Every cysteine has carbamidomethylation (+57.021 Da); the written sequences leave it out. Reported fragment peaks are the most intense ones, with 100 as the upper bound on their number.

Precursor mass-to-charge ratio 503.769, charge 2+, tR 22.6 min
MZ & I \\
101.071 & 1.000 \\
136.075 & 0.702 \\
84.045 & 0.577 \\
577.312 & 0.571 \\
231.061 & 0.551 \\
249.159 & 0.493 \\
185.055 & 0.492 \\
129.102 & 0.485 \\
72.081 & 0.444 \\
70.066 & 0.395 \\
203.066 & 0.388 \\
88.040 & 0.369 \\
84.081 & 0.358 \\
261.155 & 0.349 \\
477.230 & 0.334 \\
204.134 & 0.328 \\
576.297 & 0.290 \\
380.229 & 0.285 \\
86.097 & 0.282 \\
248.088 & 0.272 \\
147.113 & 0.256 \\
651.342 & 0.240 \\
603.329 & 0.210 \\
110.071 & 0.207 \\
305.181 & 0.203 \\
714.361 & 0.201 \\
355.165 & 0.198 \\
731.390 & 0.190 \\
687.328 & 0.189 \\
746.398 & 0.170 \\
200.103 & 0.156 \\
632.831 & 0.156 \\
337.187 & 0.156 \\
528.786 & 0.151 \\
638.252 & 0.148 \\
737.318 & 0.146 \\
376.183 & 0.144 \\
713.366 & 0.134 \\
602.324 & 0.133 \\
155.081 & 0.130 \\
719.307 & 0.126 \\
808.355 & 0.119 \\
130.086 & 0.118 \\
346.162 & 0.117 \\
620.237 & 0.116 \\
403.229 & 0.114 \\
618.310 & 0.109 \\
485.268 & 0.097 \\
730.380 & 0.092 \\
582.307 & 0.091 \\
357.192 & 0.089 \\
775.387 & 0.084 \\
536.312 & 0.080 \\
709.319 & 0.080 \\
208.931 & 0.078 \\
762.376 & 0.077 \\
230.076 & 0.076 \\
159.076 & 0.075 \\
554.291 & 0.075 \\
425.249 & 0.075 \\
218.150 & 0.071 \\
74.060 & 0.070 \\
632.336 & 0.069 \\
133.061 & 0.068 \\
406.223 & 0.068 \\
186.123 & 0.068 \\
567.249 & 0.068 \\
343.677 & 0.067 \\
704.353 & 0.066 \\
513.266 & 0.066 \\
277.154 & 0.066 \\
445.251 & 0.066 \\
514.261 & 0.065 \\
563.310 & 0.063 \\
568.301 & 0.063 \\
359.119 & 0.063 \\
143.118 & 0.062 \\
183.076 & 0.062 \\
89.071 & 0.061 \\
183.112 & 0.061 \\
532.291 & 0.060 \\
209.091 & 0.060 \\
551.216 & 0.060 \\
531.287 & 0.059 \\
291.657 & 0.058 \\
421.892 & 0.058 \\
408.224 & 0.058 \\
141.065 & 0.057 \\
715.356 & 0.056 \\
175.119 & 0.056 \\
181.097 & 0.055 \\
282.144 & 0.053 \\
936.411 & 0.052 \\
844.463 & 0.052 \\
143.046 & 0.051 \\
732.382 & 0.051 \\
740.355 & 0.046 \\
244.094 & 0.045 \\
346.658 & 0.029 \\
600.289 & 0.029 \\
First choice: YLQAQGQAK - almost certain, 99%
Modified residues: none; Formula: C44H71N13O14; Calculated mass: 1005.5243 Da; Protein: Band 7 domain-containing protein (RAM_23770, A0A9R0NZ31); Protein positions: 245-253; Order not shown by the fragments: Y1-L2, G6-Q7
Fragment matches: y1 147.113; y2 218.150; y4 403.229; y5 531.287; y6 602.324; y7 730.380; b2 277.154; y1-H2O 129.102; y1-NH3 130.086; y5-NH3 514.261; a2 249.159; imm Q-NH3 84.045; imm K-NH3 84.081; imm L/I 86.097; imm Q 101.071; imm Y 136.075

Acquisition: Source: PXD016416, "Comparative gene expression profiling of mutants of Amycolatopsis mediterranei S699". Organism: Amycolatopsis mediterranei S699. Conditions of this sample: material: cells. Protease used: trypsin. Instrument: Q Exactive.